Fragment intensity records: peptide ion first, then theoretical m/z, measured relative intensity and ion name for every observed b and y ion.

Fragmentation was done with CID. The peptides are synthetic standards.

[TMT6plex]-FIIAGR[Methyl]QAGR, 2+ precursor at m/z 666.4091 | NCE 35
232.140	10	y2
303.178	40	y3
377.239	290	b1
421.751	20	y8++
431.236	90	y4
451.295	80	b6++
478.293	90	y9++
490.323	340	b2
515.324	30	b7++
550.843	50	b8++
579.353	300	b9++
601.353	30	y5
603.407	270	b3
658.374	999	y6
674.444	190	b4
729.411	90	y7
731.465	150	b5
842.495	120	y8
901.582	80	b6
955.580	100	y9
1029.641	60	b7
1100.678	60	b8
1157.699	240	b9

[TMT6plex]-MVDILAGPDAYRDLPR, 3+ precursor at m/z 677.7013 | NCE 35
272.172	40	y2
361.211	40	b1
385.256	390	y3
445.746	360	y7++
460.279	110	b2
500.283	30	y4
503.259	10	y8++
551.786	20	y9++
575.306	370	b3
580.296	40	y10++
615.815	60	y11++
656.384	60	y5
688.390	130	b4
728.899	470	y13++
766.411	40	b12++
786.412	50	y14++
801.474	140	b5
823.924	999	b13++
835.947	80	y15++
872.511	110	b6
880.466	130	b14++
890.484	30	y7
928.993	80	b15++
929.533	100	b7
1141.612	140	b9

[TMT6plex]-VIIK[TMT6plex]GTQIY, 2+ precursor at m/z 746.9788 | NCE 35
329.239	130	b1
442.323	150	b2
456.836	140	b4++
485.347	40	b5++
535.871	140	b6++
555.407	60	b3
582.863	120	y8++
599.900	999	b7++
656.442	749	b8++
912.665	40	b4
938.551	110	y6
969.686	20	b5
1051.635	110	y7
1070.734	30	b6
1164.719	210	y8
1198.792	10	b7

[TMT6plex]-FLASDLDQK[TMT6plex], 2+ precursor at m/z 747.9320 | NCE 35
376.276	170	y1
377.239	250	b1
490.323	270	b2
503.274	60	y7++
504.334	839	y2
559.816	10	y8++
561.360	270	b3
619.361	100	y3
648.392	130	b4
732.445	549	y4
763.419	529	b5
847.472	70	y5
876.503	140	b6
934.504	300	y6
991.530	999	b7
1005.541	360	y7
1118.625	300	y8
1119.588	170	b8

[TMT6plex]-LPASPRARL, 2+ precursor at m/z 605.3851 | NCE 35
343.254	170	b1
426.269	10	b6++
434.262	30	y8++
511.344	10	b3
539.838	999	b8++
598.376	20	b4
695.429	20	b5
851.530	30	b6
867.516	150	y8

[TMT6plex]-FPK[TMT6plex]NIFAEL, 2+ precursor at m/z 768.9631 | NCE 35
377.239	160	b1
473.300	130	b4++
529.842	260	b5++
580.847	30	y8++
603.376	430	b6++
638.895	509	b7++
703.416	999	b8++
831.549	20	b3
945.592	20	b4
1058.676	30	b5
1063.635	10	y7
1160.688	400	y8
1205.745	20	b6
1276.782	10	b7

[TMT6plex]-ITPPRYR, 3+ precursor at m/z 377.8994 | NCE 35
175.119	187	y1
247.645	12	y3++
296.172	50	y4++
338.182	225	y2
343.254	375	b1
344.698	400	y5++
395.222	312	y6++
397.758	337	b5++
444.302	999	b2
479.290	175	b6++
494.283	25	y3
591.336	50	y4
688.389	75	y5
789.437	37	y6

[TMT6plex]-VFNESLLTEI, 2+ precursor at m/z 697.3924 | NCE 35
261.145	154	y2
362.192	307	y3
475.276	230	y4
476.307	77	b2
588.360	77	y5
675.392	538	y6
719.393	77	b4
806.425	77	b5
919.509	461	b6
1032.593	999	b7
1133.640	615	b8